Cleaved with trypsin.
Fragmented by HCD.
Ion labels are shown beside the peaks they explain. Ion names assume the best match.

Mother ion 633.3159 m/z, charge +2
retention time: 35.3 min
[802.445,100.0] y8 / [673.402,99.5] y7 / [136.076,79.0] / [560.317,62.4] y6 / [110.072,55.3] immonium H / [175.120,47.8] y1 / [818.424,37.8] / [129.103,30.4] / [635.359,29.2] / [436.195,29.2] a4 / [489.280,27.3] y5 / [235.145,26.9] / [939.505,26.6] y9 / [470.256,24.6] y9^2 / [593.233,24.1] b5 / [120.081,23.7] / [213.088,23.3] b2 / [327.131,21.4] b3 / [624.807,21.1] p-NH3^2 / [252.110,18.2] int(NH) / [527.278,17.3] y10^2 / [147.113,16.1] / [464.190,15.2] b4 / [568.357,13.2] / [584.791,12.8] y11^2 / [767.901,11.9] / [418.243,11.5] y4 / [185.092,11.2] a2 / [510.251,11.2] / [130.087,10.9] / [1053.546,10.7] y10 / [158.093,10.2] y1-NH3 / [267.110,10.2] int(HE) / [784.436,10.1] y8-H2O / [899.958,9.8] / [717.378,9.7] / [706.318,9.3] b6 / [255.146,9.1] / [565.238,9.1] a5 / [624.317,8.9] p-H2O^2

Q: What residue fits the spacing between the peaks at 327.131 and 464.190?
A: It works out to 137.059, which fits histidine (H) (residue mass 137.059).

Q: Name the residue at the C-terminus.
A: R, that is, arginine.

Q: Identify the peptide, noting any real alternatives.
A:
  PDNHELAATAAR | 99%

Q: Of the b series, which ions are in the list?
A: b2, b3, b4, b5 and b6.

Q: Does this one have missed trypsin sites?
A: No, none.

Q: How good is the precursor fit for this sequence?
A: The theoretical value, m/z 633.3153, yields a relative error of +1.0 ppm.